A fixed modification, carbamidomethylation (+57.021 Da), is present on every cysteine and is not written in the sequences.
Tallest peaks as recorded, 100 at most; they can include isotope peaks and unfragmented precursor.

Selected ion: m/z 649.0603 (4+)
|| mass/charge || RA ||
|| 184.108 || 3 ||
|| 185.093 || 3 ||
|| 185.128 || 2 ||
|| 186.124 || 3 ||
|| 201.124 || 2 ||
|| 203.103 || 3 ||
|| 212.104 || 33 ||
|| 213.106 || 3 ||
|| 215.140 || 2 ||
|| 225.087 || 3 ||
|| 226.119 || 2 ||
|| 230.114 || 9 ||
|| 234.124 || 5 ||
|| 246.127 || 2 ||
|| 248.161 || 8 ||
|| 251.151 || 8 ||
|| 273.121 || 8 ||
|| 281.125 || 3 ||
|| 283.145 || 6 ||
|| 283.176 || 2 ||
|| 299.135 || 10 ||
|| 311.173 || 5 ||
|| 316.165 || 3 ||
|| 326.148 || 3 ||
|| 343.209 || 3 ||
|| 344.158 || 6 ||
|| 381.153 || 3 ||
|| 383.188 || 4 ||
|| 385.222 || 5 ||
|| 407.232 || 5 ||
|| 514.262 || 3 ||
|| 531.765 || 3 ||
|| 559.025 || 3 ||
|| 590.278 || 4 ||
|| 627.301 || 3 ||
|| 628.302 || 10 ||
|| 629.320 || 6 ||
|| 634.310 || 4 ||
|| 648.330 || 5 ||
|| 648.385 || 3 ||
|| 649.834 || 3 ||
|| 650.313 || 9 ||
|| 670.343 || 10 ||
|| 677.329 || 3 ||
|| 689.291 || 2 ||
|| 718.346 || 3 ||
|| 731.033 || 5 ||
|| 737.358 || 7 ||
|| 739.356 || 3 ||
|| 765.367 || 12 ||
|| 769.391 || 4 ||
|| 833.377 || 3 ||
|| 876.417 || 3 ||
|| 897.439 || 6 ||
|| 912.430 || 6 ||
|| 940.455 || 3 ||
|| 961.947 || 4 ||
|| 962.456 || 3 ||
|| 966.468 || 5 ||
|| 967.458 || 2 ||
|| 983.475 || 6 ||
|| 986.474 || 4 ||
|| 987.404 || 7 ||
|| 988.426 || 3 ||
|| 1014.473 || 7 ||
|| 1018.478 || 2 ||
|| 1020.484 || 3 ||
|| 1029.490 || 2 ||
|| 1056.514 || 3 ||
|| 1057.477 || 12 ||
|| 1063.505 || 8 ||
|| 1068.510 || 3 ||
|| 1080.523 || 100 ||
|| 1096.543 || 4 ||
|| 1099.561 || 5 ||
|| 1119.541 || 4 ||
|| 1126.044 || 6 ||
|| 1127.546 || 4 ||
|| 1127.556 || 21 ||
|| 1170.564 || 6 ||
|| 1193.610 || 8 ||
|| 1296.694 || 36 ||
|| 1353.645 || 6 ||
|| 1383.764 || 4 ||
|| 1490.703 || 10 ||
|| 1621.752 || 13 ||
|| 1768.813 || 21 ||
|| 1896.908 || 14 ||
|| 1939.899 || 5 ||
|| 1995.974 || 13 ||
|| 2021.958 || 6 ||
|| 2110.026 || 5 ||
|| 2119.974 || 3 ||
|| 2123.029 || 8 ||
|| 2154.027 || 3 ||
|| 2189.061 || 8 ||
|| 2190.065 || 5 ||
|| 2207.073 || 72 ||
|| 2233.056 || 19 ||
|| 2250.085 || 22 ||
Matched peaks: 248.161 y_2 | 385.222 y_3 | 514.262 y_4 | 628.302 y_5 | 765.367 y_6 | 383.188 y_6^2 | 912.430 y_7 | 983.475 y_8 | 1080.523 y_9 | 1193.610 y_10 | 1353.645 y_11 | 677.329 y_11^2 | 1490.703 y_12 | 1621.752 y_13 | 1768.813 y_14 | 590.278 y_14^3 | 1939.899 y_15 | 718.346 y_17^3 | 2250.085 y_18 | 230.114 b_3 | 344.158 b_4 | 184.108 y_3-H2O^2 | 1063.505 y_9-NH3 | 531.765 y_9-H2O^2 | 961.947 y_15-NH3^2 | 2021.958 y_16-NH3 | 1068.510 y_17-NH3^2 | 2233.056 y_18-NH3 | 212.104 b_3-H2O | 326.148 b_4-H2O | 316.165 a_4 | 273.121 internal-TGN | 311.173 internal-PNV | 381.153 internal-HNE | 213.106 b_3-H2O+i | 962.456 y_15-NH3^2+i
Leading candidate: ATGNPNVK(carb)FMHCLPAFHNEHTK
Chance of being right: 0.85
Also possible: nothing close
Modifications: carbamylation on K8; Formula: C113H169N35O32S2; Calculated monoisotopic mass: 2592.2114 Da; Matched intensity: 47%; Measured neutral mass: 2592.212 Da

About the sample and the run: In terms of species, the sample is from Enterobacter cloacae. Conditions of this sample: strain: ATCC 23355; material: cell lysate; extract: streptavidin enrichment of click-labelled proteins. The peptides result from digestion with trypsin. Analysis was carried out on Q Exactive Plus. These are deconvoluted peaks, so an ion of higher charge, the precursor included, can appear at its 1+ m/z.